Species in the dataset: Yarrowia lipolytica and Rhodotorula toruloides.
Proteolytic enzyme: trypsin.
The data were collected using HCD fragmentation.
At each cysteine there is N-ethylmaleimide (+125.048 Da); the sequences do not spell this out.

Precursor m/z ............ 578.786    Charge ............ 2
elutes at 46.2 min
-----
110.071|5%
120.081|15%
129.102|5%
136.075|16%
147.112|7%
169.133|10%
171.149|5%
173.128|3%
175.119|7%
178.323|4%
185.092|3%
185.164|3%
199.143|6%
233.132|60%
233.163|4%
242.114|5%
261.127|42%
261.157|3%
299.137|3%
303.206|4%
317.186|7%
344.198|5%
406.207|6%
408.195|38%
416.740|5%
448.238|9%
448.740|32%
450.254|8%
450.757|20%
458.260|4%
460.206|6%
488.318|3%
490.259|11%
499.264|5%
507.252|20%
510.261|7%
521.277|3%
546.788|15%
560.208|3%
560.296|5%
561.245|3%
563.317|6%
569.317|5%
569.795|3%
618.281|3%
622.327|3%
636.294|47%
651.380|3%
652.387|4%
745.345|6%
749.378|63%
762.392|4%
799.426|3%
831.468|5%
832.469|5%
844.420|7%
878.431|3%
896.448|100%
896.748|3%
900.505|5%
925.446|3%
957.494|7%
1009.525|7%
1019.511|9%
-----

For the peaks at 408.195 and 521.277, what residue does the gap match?
The step is 113.082; leucine or isoleucine (L/I) has residue mass 113.084 and matches it.

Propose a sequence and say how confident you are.
M[+15.9949]LFIETSSGR (highly likely)

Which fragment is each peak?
{"175.119": "y(1) +R", "406.207": "y(4) +SSG", "507.252": "y(5) +T", "636.294": "y(6) +E", "749.378": "y(7) +I", "896.448": "y(8) +F", "1009.525": "y(9) +L", "261.127": "b(2) +M[+15.9949]L", "408.195": "b(3) +F", "521.277": "b(4) +I", "618.281": "y(6)-H2O", "878.431": "y(8)-H2O", "344.198": "b(3)-CH4SO", "233.132": "a(2)", "546.788": "precursor-CH4SO^2", "233.163": "internal LF-CO", "261.157": "internal LF", "120.081": "immonium F"}

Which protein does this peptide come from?
BY PROTMAP: gi|472584771|gb|EMS22346.1| protein transport protein SEC24 [Rhodosporidium toruloides NP11] gi|647401094|emb|CDR47063.1| RHTO0S13e05512g1_1 [Rhodosporidium toruloides] (FGENESH: predicted gene_18.115, A0A0K3CRF7, Rhodotorula toruloides), residues 26 to 35; the same sequence is also encoded elsewhere (other genes: 1).

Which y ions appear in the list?
y1, y4, y5, y6, y7, y8 and y9.

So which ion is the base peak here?
m/z 896.448 is identified as y(8), representing the last 8 residues (FIETSSGR), charge 1+.

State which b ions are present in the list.
b2, b3 and b4.